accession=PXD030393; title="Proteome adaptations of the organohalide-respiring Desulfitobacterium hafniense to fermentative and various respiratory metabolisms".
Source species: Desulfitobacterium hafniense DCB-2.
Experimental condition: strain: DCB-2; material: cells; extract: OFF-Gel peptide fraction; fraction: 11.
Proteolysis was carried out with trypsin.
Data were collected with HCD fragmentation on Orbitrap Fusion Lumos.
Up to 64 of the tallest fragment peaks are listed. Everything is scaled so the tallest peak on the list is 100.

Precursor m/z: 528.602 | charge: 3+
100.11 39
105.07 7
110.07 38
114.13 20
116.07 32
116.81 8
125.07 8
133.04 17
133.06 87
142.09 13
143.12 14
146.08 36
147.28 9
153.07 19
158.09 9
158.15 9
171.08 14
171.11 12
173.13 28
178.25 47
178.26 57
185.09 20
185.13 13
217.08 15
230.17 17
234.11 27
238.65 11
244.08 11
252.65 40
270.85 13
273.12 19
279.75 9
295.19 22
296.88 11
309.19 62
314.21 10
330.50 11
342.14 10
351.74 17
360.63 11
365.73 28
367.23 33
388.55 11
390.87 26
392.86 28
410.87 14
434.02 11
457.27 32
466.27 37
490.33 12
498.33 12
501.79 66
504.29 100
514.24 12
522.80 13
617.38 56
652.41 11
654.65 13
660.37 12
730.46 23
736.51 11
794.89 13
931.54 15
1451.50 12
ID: (+229.16)-HHIISNASC(+57.02)TTN (0.65) or (+229.16)-HHILSNASC(+57.02)TTN (0.35)
Neutral mass: 1582.784 Da
Assignments (best match):
110.07 → imm. H
133.04 → imm. C(cam)
133.06 → y1
217.08 → y2-NH3
230.17 → tag ion
234.11 → y2
252.65 → b2++
273.12 → internal SNA
309.19 → b3++
314.21 → internal IIS
365.73 → b4++
367.23 → b1
457.27 → b6-H2O++
466.27 → b6++
501.79 → b7++
504.29 → b2
617.38 → b3
730.46 → b4
931.54 → b6